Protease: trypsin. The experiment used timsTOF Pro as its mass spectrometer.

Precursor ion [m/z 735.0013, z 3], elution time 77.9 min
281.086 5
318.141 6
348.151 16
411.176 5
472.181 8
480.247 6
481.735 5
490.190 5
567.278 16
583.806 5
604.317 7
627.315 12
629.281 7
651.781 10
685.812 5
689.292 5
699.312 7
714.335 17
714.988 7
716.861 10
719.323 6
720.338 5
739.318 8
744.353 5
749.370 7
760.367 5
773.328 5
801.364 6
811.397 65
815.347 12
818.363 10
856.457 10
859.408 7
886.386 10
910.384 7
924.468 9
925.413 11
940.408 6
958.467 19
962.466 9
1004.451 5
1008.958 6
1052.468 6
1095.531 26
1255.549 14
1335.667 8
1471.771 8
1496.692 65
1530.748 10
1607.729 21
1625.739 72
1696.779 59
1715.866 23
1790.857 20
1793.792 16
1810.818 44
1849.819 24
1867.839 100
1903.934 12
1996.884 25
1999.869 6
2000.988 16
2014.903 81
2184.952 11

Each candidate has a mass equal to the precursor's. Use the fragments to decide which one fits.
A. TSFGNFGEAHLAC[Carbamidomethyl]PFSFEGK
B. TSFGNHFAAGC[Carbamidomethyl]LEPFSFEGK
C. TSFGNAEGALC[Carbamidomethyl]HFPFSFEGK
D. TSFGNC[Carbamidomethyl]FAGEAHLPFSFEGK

C, i.e. TSFGNAEGALC[Carbamidomethyl]HFPFSFEGK.

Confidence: near certain
Fragment matches: 480.247: y4 | 567.278: y5 +S | 714.335: y6 +F | 811.397: y7 +P | 958.467: y8 +F | 1095.531: y9 +H | 1255.549: y10 +C[Carbamidomethyl] | 720.338: y12 2+ +AL | 1496.692: y13 +G | 1625.739: y14 +E | 1696.779: y15 +A | 1810.818: y16 +N | 1867.839: y17 +G | 2014.903: y18 +F | 1999.869: b18 | 1607.729: y14-H2O | 1793.792: y16-NH3 | 1849.819: y17-H2O | 925.413: y17-H2O 2+ | 1996.884: y18-H2O | 318.141: b3-H2O | 490.190: b5-NH3 | 689.292: b7-H2O